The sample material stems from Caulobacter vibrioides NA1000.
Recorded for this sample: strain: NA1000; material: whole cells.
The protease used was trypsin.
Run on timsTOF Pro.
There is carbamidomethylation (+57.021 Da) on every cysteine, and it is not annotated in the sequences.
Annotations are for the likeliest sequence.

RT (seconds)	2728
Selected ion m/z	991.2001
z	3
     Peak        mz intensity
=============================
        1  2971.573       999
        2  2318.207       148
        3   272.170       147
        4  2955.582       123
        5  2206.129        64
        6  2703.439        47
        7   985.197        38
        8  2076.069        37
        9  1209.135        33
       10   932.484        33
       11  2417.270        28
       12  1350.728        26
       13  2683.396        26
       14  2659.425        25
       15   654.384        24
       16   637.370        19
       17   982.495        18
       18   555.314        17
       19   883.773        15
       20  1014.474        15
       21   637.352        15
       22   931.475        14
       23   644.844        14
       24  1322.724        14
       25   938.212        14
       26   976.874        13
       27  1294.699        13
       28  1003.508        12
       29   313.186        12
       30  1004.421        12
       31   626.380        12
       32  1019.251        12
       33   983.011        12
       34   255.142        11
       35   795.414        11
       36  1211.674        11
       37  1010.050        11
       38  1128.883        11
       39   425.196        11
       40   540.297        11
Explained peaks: 255.142: y2-NH3+, 272.170: y2+, 313.186: b3+, 425.196: b4-NH3+, 555.314: b5+, 637.352: b6-NH3+, 644.844: y11++, 654.384: b6+, 795.414: y14++, 931.475: y17++, 985.197: parent-H2O+++, 1209.135: y22++, 1350.728: b25++, 2076.069: y19+, 2318.207: y21+, 2417.270: y22+, 2659.425: y24+, 2683.396: b25-NH3+, 2971.573: parent+
Suggested sequence: QLAELVLELTGSQSTIVHRPLPSDDPR 0.90
Mods: none | Elemental formula: C129H215N37O43 | Precursor error: +0.3 ppm | Explained intensity: 77% | Protein: dTDP-glucose 4,6-dehydratase (CCNA_01204, A0A0H3C7D3) | Measured neutral mass: 2970.578 Da